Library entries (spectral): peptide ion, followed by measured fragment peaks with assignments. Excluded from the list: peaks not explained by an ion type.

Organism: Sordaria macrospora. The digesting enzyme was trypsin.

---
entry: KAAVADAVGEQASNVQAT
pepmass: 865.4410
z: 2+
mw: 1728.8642
mass_to_charge: [200.103, 202.082, 228.135, 271.177, 301.150, 315.130, 319.161, 357.178, 370.245, 441.283, 520.772, 590.801, 627.346, 647.822, 656.828, 706.362, 726.414, 783.438, 805.911, 856.432, 912.476, 1040.539, 1111.570, 1180.599, 1198.611, 1294.629, 1312.655, 1411.711]
RelativeIntensity: [18, 12, 22, 10, 62, 12, 26, 12, 27, 23, 19, 11, 39, 19, 13, 76, 100, 15, 11, 11, 47, 42, 47, 13, 26, 15, 44, 70]
label: ["internal QA", "internal SN", "internal VQ", "b3", "y3-H2O", "internal GEQ", "y3", "internal AVAD", "b4", "b5", "b11++", "b13-H2O++", "b7", "b14-H2O++", "b14++", "b15++", "b8", "b9", "b17++", "prec-H2O++", "b10", "b11", "b12", "b13-H2O", "b13", "b14-H2O", "b14", "b15"]
Match confidence: 99%